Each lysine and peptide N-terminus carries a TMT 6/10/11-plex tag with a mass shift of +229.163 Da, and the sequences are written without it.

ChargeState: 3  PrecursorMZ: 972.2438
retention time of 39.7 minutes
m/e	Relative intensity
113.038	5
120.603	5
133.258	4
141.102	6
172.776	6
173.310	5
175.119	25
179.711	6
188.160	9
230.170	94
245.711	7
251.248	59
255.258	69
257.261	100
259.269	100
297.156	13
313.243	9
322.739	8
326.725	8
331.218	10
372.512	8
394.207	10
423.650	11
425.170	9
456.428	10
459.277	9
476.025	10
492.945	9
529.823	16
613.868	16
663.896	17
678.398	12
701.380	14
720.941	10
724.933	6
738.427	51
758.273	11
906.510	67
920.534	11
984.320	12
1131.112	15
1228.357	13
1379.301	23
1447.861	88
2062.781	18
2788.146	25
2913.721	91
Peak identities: 175.119 y1; 230.170 intact tag; 297.156 int. PAQ; 331.218 b1; 394.207 int. PPAQ; 459.277 b2; 529.823 b5²⁺; 613.868 b7²⁺; 701.380 b4; 738.427 y7; 906.510 y9; 920.534 y16-NH3²⁺; 1447.861 y12
Sequence: TQQNKPAQLPSKPAPPAQAVR - 0.90
PTMs: only the fixed ones; Precursor mass error: -0.9 ppm; Explained intensity: 37%; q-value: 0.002; Protein: Hyaluronan/mRNA-binding protein domain-containing protein (KIW84_033284, A0A9D4XWH1); Location: 45-65; Taxon: Pisum sativum; Precursor neutral mass: 2913.710 Da; Order not shown by the fragments: Q3-N4, P6-A7, Q8-L9, P10-K12, P13-A14, P15-V20

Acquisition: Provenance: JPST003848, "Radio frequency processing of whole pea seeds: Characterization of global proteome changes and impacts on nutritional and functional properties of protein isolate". Source species: Lathyrus oleraceus subsp. oleraceus. Experimental condition: material: seed protein isolate. Protease: trypsin. The experiment used Q Exactive as its mass spectrometer.